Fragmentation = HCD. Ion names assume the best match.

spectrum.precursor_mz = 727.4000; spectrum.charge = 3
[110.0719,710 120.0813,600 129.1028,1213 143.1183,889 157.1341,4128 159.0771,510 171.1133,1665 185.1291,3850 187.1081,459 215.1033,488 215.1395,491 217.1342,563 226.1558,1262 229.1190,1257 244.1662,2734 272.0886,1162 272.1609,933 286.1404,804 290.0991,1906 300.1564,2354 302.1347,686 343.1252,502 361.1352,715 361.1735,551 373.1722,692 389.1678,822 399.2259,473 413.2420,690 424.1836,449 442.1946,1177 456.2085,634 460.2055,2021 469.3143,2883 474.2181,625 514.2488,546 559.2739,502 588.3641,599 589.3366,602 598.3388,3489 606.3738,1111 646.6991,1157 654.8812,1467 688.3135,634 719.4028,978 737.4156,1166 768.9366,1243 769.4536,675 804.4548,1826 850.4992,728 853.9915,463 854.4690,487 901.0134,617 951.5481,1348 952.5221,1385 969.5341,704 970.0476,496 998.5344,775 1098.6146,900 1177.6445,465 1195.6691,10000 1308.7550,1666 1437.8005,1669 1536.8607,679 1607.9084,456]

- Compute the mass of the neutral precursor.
  2179.178 Da, the result of (m/z minus 1.00728) times 3.

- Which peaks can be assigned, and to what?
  {"imm. H": 110.07, "imm. F": 120.08, "y(1)-H2O": 129.10, "internal VA-CO": 143.12, "a(2)": 157.13, "internal AS": 159.08, "internal VA": 171.11, "b(2)": 185.13, "internal DV-CO": 187.11, "internal DV": 215.10, "internal TL": 215.14, "y(2)-H2O": 226.16, "internal VE": 229.12, "y(2)": 244.17, "internal SSD-H2O": 272.09, "b(3)": 272.16, "internal DVA": 286.14, "internal SSD": 290.10, "internal AVE": 300.16, "internal SDV": 302.13, "internal ASSD": 361.14, "internal SDVA": 373.17, "internal SSDV": 389.17, "internal VAVE": 399.23, "internal AVEL": 413.24, "b(5)-H2O": 456.21, "y(4)": 469.31, "b(5)": 474.22, "y(10)++": 598.34, "y(5)": 606.37, "y(11)++": 654.88, "y(12)++": 719.40, "y(6)": 737.42, "y(13)++": 768.94, "y(14)++": 804.45, "y(7)": 850.50, "y(15)++": 853.99, "y(8)": 951.55, "y(18)++": 998.53, "y(9)": 1098.61, "y(10)": 1195.67, "y(11)": 1308.76, "y(12)": 1437.80, "y(13)": 1536.86, "y(14)": 1607.91}

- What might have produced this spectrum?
  LASSDVAVELPFTLMHPKPK
Conf.: secure, 99%
Not ruled out: none found